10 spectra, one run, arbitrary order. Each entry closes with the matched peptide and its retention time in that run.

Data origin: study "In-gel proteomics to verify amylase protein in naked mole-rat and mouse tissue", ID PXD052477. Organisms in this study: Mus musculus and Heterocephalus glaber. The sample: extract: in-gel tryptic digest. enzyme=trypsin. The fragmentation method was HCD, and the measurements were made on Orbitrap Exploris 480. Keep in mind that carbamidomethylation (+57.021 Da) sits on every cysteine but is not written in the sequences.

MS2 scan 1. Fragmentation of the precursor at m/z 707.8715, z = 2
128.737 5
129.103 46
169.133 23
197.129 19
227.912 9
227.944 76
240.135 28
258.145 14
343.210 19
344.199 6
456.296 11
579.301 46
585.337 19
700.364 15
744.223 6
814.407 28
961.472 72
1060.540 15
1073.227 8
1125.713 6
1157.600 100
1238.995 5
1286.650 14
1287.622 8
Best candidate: KEPVFNDELPAR [very strong, 99%]
Marked peaks: 169.133 is PV-CO internal | 197.129 is PV internal | 240.135 is b2-H2O | 258.145 is b2 | 343.210 is y3 | 344.199 is PVF internal | 456.296 is y4 | 579.301 is y10 2+ | 585.337 is y5 | 700.364 is y6 | 814.407 is y7 | 961.472 is y8 | 1060.540 is y9 | 1157.600 is y10 | 1286.650 is y11
Retention time: 32.4 min

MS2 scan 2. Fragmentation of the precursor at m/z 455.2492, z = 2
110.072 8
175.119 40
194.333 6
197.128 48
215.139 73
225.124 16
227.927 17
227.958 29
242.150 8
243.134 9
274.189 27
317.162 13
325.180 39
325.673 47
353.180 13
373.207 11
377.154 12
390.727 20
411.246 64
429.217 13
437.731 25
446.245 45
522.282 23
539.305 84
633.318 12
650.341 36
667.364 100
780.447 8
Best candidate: ELQQHVR [very strong, 99%]
Marked peaks: 110.072 is H immonium | 175.119 is y1 | 215.139 is a2 | 225.124 is b2-H2O | 242.150 is LQ internal | 243.134 is b2 | 274.189 is y2 | 325.673 is y5-NH3 2+ | 353.180 is b3-H2O | 390.727 is y6 2+ | 411.246 is y3 | 446.245 is parent-H2O 2+ | 522.282 is y4-NH3 | 539.305 is y4 | 650.341 is y5-NH3 | 667.364 is y5 | 780.447 is y6
Retention time: 9.7 min

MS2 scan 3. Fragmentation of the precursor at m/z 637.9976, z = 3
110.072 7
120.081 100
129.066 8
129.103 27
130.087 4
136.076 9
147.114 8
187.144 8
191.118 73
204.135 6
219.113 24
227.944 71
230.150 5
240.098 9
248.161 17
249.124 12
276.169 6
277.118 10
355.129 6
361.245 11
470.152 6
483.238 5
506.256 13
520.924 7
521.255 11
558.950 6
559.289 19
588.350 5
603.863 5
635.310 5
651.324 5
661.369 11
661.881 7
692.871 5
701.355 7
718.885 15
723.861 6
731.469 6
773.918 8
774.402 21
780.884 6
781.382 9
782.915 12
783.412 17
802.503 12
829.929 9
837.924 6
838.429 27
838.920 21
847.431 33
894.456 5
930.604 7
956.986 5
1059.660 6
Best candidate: AFEQDDFEKAKEILTK [very strong, 99%]
Marked peaks: 120.081 is F immonium | 129.103 is y1-H2O | 130.087 is y1-NH3 | 147.114 is y1 | 191.118 is a2 | 219.113 is b2 | 230.150 is y2-H2O | 248.161 is y2 | 249.124 is FE-CO internal | 277.118 is FE internal | 361.245 is y3 | 603.863 is y10 2+ | 661.369 is y11 2+ | 718.885 is y12 2+ | 731.469 is y6 | 773.918 is y13-H2O 2+ | 774.402 is y13-NH3 2+ | 782.915 is y13 2+ | 783.412 is y13 2+ 13C | 802.503 is y7 | 838.429 is y14-H2O 2+ | 838.920 is y14-NH3 2+ | 847.431 is y14 2+ | 930.604 is y8 | 1059.660 is y9
Retention time: 41.1 min

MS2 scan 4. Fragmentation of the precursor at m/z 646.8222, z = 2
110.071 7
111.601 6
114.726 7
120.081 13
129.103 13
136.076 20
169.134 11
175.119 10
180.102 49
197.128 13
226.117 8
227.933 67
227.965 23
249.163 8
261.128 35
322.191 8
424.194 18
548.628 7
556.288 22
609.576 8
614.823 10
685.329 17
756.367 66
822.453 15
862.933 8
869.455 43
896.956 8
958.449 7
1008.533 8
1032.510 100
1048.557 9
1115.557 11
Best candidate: IM(+15.99)YLAEAYFR [very strong, 99%]
Marked peaks: 120.081 is F immonium | 136.076 is Y immonium | 175.119 is y1 | 197.128 is b2-CH4SO | 261.128 is b2 | 322.191 is y2 | 424.194 is b3 | 556.288 is y4 | 614.823 is parent-CH4SO 2+ | 685.329 is y5 | 756.367 is y6 | 869.455 is y7 | 1032.510 is y8 | 1115.557 is y9-CH4SO
Retention time: 44.2 min

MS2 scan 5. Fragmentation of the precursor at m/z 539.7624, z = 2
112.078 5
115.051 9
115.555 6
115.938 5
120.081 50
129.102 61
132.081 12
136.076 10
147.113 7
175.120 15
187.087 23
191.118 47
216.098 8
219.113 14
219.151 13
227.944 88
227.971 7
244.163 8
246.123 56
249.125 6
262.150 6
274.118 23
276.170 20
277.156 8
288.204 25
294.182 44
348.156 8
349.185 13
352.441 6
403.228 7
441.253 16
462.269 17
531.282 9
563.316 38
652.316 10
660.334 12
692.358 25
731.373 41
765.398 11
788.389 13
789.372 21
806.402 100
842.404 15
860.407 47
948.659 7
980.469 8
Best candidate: AFEAEQDLR [very strong, 99%]
Marked peaks: 120.081 is F immonium | 175.120 is y1 | 191.118 is a2 | 219.113 is b2 | 288.204 is y2 | 348.156 is b3 | 403.228 is y3 | 531.282 is y4 | 660.334 is y5 | 731.373 is y6 | 842.404 is y7-H2O | 860.407 is y7
Further peaks fit a co-eluting peptide: SWNETLSSR (2+, m/z 540.26): 262.150 is y2 | 274.118 is b2 | 349.185 is y3 | 462.269 is y4 | 563.316 is y5 | 692.358 is y6 | 806.402 is y7
Retention time: 27.5 min

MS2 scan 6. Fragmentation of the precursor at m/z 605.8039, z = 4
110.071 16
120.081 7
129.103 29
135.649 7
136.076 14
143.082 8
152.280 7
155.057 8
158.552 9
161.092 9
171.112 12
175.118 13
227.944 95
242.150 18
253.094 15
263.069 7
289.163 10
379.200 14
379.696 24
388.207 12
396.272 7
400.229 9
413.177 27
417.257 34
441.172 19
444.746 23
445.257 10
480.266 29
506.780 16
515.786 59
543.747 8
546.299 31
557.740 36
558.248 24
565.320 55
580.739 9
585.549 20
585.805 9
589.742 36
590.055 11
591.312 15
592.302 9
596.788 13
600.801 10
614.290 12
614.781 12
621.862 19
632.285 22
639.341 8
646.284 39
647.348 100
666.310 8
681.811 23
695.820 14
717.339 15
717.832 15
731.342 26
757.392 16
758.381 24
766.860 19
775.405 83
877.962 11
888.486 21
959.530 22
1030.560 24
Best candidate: STDHPKYSDM(+15.99)IVAAIQTEKNR [very strong, 99%]
Marked peaks: 110.071 is H immonium | 136.076 is Y immonium | 143.082 is AA internal | 161.092 is a2 | 171.112 is VA internal | 175.118 is y1 | 242.150 is IQ internal | 253.094 is DH internal | 263.069 is DM(+15.99) internal | 289.163 is y2 | 379.200 is y6-H2O 2+ | 379.696 is y6-NH3 2+ | 388.207 is y6 2+ | 400.229 is y3-NH3 | 413.177 is a4 | 417.257 is y3 | 441.172 is b4 | 444.746 is y7 2+ | 480.266 is y8 2+ | 506.780 is y9-H2O 2+ | 515.786 is y9 2+ | 546.299 is y4 | 565.320 is y10 2+ | 580.739 is b10-H2O 2+ | 589.742 is b10 2+ | 621.862 is y11 2+ | 646.284 is b11 2+ | 647.348 is y5 | 695.820 is b12 2+ | 731.342 is b13 2+ | 757.392 is y6-H2O | 758.381 is y6-NH3 | 766.860 is b14 2+ | 775.405 is y6 | 888.486 is y7 | 959.530 is y8 | 1030.560 is y9
Retention time: 34.2 min

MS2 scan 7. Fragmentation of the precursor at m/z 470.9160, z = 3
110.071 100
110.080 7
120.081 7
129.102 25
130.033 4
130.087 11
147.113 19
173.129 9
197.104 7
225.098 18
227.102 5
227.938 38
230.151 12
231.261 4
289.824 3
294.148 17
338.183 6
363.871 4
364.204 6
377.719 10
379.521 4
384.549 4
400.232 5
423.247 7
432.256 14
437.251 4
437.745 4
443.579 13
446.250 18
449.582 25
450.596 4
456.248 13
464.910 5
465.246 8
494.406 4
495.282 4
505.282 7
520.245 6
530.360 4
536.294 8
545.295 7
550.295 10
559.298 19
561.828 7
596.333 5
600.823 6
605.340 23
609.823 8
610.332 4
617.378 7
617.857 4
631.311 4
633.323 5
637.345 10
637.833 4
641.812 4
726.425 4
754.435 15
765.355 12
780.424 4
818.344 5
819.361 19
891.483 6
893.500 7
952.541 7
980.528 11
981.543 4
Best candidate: HSLFIRHPEM(+15.99)K [very strong, 99%]
Marked peaks: 110.071 is H immonium | 120.081 is F immonium | 129.102 is y1-H2O | 130.087 is y1-NH3 | 147.113 is y1 | 197.104 is a2 | 225.098 is b2 | 227.102 is PE internal | 230.151 is y2-CH4SO | 294.148 is y2 | 338.183 is b3 | 377.719 is b6 2+ | 437.251 is b7-H2O 2+ | 446.250 is b7 2+ | 449.582 is parent-CH4SO 3+ | 456.248 is y4-CH4SO | 464.910 is parent-H2O 3+ | 465.246 is parent-NH3 3+ | 520.245 is y4 | 550.295 is b9-H2O 2+ | 559.298 is b9 2+ | 605.340 is y10-CH4SO 2+ | 637.345 is y10 2+ | 754.435 is b6
Retention time: 18.0 min

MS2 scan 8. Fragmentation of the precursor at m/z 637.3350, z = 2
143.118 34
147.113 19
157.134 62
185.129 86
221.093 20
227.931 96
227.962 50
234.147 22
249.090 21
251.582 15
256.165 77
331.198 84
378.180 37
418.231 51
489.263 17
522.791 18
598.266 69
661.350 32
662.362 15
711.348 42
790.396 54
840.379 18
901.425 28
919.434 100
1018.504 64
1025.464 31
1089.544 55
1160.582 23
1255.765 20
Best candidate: LAAVEETAASPSK [very strong, 99%]
Marked peaks: 147.113 is y1 | 157.134 is a2 | 185.129 is b2 | 234.147 is y2 | 256.165 is b3 | 331.198 is y3 | 418.231 is y4 | 489.263 is y5 | 661.350 is y7 | 790.396 is y8 | 901.425 is y9-H2O | 919.434 is y9 | 1018.504 is y10 | 1089.544 is y11 | 1160.582 is y12
Retention time: 22.3 min

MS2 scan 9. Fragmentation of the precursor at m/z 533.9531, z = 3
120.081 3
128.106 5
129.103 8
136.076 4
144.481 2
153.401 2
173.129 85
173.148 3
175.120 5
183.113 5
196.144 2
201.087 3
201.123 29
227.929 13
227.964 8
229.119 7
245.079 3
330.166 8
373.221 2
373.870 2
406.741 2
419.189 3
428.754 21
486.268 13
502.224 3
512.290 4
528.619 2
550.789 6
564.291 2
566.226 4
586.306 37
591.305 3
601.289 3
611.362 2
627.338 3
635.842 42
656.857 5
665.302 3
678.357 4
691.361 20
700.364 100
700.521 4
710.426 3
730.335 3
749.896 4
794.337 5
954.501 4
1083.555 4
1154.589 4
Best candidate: TVEVAEDEVVRTPR [very strong, 99%]
Marked peaks: 173.129 is a2 | 175.120 is y1 | 183.113 is b2-H2O | 201.087 is AE internal | 201.123 is b2 | 229.119 is VE internal | 245.079 is ED internal | 330.166 is b3 | 373.221 is y3 | 428.754 is y7 2+ | 486.268 is y8 2+ | 512.290 is y4-NH3 | 550.789 is y9 2+ | 586.306 is y10 2+ | 611.362 is y5-NH3 | 635.842 is y11 2+ | 691.361 is y12-H2O 2+ | 700.364 is y12 2+ | 710.426 is y6-NH3 | 749.896 is y13 2+ | 954.501 is y8-NH3 | 1154.589 is y10-NH3
Retention time: 29.9 min

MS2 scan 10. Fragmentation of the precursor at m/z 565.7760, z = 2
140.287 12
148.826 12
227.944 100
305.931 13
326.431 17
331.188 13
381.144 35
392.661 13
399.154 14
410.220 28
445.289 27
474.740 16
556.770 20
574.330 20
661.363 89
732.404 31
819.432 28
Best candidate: (-17.03)-QAESASEAAKR [very strong, 99%]
Marked peaks: 331.188 is y6 2+ | 381.144 is b4-H2O | 399.154 is b4 | 410.220 is y8 2+ | 445.289 is y4 | 474.740 is y9 2+ | 556.770 is parent-H2O 2+ | 574.330 is y5 | 661.363 is y6 | 732.404 is y7 | 819.432 is y8
Retention time: 7.4 min